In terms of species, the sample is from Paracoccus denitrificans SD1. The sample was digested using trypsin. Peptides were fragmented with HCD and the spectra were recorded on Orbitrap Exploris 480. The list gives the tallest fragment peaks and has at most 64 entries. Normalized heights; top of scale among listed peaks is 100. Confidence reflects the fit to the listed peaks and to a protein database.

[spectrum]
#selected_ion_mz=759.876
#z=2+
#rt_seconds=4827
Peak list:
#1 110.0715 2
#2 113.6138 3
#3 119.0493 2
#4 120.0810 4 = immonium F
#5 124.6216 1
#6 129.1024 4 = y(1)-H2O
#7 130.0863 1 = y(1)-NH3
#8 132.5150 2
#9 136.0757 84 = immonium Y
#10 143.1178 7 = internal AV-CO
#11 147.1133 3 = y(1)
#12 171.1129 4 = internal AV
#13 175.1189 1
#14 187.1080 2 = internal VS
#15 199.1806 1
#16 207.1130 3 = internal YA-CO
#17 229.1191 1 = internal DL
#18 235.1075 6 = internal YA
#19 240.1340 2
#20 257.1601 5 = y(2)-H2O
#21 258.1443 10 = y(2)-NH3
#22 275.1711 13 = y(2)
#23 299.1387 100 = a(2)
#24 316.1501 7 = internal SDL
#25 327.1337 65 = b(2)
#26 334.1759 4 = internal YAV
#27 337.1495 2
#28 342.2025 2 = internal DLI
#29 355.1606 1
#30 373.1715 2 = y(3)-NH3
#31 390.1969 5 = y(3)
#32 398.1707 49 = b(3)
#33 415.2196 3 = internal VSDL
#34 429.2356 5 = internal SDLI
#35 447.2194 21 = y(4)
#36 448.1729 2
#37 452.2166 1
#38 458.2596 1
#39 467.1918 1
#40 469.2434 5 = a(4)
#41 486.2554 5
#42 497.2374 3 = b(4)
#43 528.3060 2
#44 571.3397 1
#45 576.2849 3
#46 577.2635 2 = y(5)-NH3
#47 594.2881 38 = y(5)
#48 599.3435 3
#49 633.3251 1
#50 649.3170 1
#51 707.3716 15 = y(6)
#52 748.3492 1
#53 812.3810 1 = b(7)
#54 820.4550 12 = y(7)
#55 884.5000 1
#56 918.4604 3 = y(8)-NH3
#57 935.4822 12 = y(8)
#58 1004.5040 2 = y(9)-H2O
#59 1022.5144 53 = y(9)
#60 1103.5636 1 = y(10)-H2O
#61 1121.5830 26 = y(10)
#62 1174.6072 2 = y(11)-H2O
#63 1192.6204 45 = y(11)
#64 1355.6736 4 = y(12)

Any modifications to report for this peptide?
No.

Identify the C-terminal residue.
K, that is, lysine.

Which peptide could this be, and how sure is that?
YYAVSDLIFGDQK
Estimated probability: 0.99

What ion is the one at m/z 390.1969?
m/z: 390.1969 | Ion: y(3) | Description: the last 3 residues (DQK), charge 1+

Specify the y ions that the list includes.
y1, y2, y3, y4, y5, y6, y7, y8, y9, y10, y11 and y12.

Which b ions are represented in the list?
b2, b3, b4 and b7.